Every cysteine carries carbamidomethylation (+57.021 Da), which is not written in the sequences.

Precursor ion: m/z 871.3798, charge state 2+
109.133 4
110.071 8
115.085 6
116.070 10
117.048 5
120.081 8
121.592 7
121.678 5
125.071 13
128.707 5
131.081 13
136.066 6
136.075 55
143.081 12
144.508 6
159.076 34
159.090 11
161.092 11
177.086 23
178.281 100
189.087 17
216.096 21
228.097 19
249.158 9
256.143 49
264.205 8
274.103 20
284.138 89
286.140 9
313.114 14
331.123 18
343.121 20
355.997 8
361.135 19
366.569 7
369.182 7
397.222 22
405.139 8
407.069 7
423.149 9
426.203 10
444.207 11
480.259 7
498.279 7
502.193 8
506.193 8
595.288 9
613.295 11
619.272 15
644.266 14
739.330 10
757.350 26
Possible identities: {"STGDPWLTDGSYLDGTG": 0.90}
Modified residues: none
Precursor error: -1.6 ppm
Bonds covered: 5 of 16
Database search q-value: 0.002
Protein match: Laminin subunit alpha-5 (LAMA5, O15230)
Protein's organism: Homo sapiens
Neutral mass: 1740.745 Da
Termini: one end was not made by the enzyme
Order not fixed by the main ion series: S1-T2, G3-D4, P5-W6, T8-G15, T16-G17
Fragment assignments:
109.133 4 ?
110.071 8 ?
115.085 6 ?
116.070 10 ?
117.048 5 ?
120.081 8 ?
121.592 7 ?
121.678 5 ?
125.071 13 ?
128.707 5 ?
131.081 13 ?
136.066 6 ?
136.075 55 immonium Y
143.081 12 ?
144.508 6 ?
159.076 34 y2-H2O
159.090 11 immonium W
161.092 11 a2
177.086 23 y2
178.281 100 ?
189.087 17 b2
216.096 21 y3-H2O
228.097 19 b3-H2O
249.158 9 ?
256.143 49 ?
264.205 8 ?
274.103 20 int(TGD)
284.138 89 ?
286.140 9 int(LDG)
313.114 14 ?
331.123 18 y4-H2O
343.121 20 b4-H2O
355.997 8 ?
361.135 19 b4
366.569 7 ?
369.182 7 ?
397.222 22 int(PWL)
405.139 8 ?
407.069 7 ?
423.149 9 int(DGSY)
426.203 10 ?
444.207 11 y5-H2O
480.259 7 ?
498.279 7 ?
502.193 8 ?
506.193 8 ?
595.288 9 ?
613.295 11 int(PWLTD)
619.272 15 ?
644.266 14 b6
739.330 10 ?
757.350 26 b7

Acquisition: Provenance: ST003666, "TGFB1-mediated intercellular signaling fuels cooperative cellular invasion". Sample organism: Homo sapiens. Sample conditions: material: conditioned medium; strain: follower subpopulation. Enzyme: trypsin. The mass spectrometer used was Thermo Orbitrap Fusion Lumos Tribrid, with HCD as the fragmentation method.